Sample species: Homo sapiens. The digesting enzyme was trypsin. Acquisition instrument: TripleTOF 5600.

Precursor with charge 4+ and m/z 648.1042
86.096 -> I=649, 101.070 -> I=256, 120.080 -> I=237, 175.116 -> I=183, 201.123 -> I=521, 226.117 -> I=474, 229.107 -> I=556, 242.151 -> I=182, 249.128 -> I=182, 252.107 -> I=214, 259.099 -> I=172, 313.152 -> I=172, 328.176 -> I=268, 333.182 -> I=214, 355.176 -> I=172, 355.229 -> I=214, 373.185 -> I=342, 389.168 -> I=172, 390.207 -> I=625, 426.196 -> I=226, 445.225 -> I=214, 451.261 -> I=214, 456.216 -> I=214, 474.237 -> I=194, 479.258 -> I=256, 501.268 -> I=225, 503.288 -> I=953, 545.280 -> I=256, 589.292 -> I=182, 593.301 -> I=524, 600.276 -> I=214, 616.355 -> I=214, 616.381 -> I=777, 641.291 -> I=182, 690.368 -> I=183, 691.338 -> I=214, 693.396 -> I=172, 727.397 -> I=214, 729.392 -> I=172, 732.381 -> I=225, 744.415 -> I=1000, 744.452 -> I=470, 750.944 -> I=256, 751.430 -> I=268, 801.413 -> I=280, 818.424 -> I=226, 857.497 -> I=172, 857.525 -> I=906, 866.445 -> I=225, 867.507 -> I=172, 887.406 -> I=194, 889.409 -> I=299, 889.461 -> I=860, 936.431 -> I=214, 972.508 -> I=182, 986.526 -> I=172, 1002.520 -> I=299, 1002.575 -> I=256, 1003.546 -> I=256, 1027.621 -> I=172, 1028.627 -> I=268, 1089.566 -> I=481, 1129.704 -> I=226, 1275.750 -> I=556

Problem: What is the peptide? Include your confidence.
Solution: {"DIIHNPQALSPQFTGILQLLQSR": 0.99}

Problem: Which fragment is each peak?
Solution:
immonium L/I 86.096
immonium Q 101.070
immonium F 120.080
y1 175.116
a2 201.123
int(PQ) 226.117
int(LQ) 242.151
int(HN) 252.107
int(SPQ) 313.152
y3-NH3 373.185
y3 390.207
b8^2 445.225
a4 451.261
b4 479.258
y4 503.288
b10^2 545.280
b5 593.301
y5 616.381
b6 690.368
y12-H2O^2 693.396
y6-NH3 727.397
y13^2 750.944
b15-H2O^2 801.413
b7 818.424
y7 857.525
b8 889.461
b9 1002.520
y9 1027.621
b10 1089.566
y11 1275.750

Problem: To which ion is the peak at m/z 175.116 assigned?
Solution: That's y1 at m/z 175.116, in other words the last residue (R), charge 1+.